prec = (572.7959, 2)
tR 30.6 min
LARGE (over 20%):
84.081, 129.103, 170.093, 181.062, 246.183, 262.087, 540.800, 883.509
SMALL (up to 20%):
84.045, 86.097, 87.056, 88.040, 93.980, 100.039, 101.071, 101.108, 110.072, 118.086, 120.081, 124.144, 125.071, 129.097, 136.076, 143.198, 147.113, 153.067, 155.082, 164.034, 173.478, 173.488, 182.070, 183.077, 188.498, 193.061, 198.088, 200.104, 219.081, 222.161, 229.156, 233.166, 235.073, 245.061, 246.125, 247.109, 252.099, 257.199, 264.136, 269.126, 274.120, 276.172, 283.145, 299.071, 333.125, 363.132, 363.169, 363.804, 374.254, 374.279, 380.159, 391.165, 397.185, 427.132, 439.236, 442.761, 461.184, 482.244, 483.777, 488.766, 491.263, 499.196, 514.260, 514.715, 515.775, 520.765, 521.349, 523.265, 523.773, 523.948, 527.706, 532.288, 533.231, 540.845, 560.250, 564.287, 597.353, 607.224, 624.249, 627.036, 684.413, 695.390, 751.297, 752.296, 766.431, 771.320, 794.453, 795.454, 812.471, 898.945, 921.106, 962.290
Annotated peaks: 84.081 -> K-NH3 immonium; 262.087 -> b2; 883.509 -> y7; 540.800 -> parent-CH4SO^2+; 246.183 -> y2; 198.088 -> b2-CH4SO; 564.287 -> parent-NH3^2+; 120.081 -> F immonium; 136.076 -> Y immonium; 684.413 -> y5; 245.061 -> b2-NH3; 374.279 -> y3; 333.125 -> b3; 363.169 -> internal AQY; 269.126 -> b3-CH4SO; 812.471 -> y6; 101.071 -> Q immonium; 229.156 -> y2-NH3; 521.349 -> y4; 514.260 -> b8^2+; 87.056 -> a1; 84.045 -> Q-NH3 immonium; 515.775 -> y8^2+; 461.184 -> b4; 624.249 -> b5; 483.777 -> y8-CH4SO^2+; 771.320 -> b6; 101.108 -> K immonium; 607.224 -> b5-NH3; 439.236 -> internal YFK; 397.185 -> b4-CH4SO; 118.086 -> y1; 560.250 -> b5-CH4SO
Ranked matches: {"NM(+15.99)AQYFKKV": "99%"}
Intensity explained: 48%
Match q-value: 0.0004
Protein: 1-phosphatidylinositol 4,5-bisphosphate phosphodiesterase gamma-1 (PLCG1, P19174)
Location: 424-432
Observed mass: 1143.577 Da
Residues whose order the peaks leave open: none

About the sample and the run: The specimen is from Homo sapiens. Sample conditions: run type: fraction series; strain: SK-N-MC expressing HLA-A*02:01; material: cells; health: Ewing sarcoma; treatment: interferon gamma; dose: 100 IU/mL; time: 24 h; extract: HLA class I peptides (bb7.2 immunoprecipitation); fraction: 10. Digestion enzyme: none used. Fragment spectra were generated by HCD and measured on Orbitrap Fusion.